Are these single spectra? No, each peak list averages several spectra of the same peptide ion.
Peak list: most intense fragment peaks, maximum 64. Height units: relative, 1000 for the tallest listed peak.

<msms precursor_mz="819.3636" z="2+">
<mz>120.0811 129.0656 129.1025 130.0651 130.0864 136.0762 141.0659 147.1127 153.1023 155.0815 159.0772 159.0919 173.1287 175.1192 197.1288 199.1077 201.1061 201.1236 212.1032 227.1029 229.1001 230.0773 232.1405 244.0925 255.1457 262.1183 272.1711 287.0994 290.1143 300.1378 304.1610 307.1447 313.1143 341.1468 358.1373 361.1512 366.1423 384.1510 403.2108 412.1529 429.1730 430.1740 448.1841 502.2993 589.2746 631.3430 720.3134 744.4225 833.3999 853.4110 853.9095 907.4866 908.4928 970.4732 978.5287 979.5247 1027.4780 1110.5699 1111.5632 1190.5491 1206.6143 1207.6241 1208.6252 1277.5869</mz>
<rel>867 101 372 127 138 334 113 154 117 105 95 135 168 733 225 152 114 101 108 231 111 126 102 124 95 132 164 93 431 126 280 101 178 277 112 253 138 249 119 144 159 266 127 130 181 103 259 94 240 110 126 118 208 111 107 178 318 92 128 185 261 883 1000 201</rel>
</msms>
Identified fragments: 120.0811 F immonium; 175.1192 y1; 290.1143 b2; 136.0762 Y immonium; 1027.4780 y9; 430.1740 b4-H2O; 720.3134 y6; 361.1512 b3; 833.3999 y7; 1277.5869 y11; 1190.5491 y10; 589.2746 y5; 272.1711 y2; 262.1183 a2; 448.1841 b4; 403.2108 y3; 970.4732 y8; 255.1457 y2-NH3
What it could be:
1. [Formyl]-NFASYGHLMGEMPR 99%
Mods: formylation on the N-terminus
Intensity explained: 37%
Cleavages seen: 11 of 13
From protein: Selenide, water dikinase (selD, P16456)
Residues: 277-290
Stretches of unproven order: N1-F2, G10-E11

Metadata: Organism(s): Escherichia coli. Dissociation method: HCD.